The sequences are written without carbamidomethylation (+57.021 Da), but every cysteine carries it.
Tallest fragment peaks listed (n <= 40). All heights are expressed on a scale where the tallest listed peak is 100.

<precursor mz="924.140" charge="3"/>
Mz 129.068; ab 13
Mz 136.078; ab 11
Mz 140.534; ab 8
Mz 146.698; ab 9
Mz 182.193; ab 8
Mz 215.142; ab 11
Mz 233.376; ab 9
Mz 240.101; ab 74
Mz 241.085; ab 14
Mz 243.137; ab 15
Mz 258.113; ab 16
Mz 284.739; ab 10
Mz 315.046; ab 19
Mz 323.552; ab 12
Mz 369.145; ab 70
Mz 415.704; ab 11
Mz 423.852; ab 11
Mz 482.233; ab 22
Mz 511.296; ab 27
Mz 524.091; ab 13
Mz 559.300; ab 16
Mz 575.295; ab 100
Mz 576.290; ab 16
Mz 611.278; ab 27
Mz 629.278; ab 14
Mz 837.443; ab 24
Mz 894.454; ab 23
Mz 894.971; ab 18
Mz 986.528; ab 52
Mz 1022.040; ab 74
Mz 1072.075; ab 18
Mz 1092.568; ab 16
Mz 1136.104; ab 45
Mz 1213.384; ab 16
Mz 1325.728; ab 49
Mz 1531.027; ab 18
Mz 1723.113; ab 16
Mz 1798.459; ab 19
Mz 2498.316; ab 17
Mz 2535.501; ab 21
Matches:
#1 EQELEVAAINPNHPLAQMPLPPSM(ox)K, 60%
#2 EQELEVAAINPNHPLAQM(ox)PLPPSMK, 30%
The fragments leave the site open.
From protein: Regulatory-associated protein of mTOR (RPTOR, Q8N122)
Observed mass: 2769.398 Da
Peak labels (first sequence):
internal EL-CO 215.142
b2-H2O 240.101
b2-NH3 241.085
internal EL 243.137
b2 258.113
b3-H2O 369.145
b4-H2O 482.233
y5-CH4SO 511.296
y5 575.295
b5-H2O 611.278
y15++ 837.443
y18++ 986.528
y19++ 1022.040
y21++ 1136.104
y12 1325.728

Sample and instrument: Origin (species): Homo sapiens. Peptides were produced with trypsin as the protease. Fragmentation was done with HCD.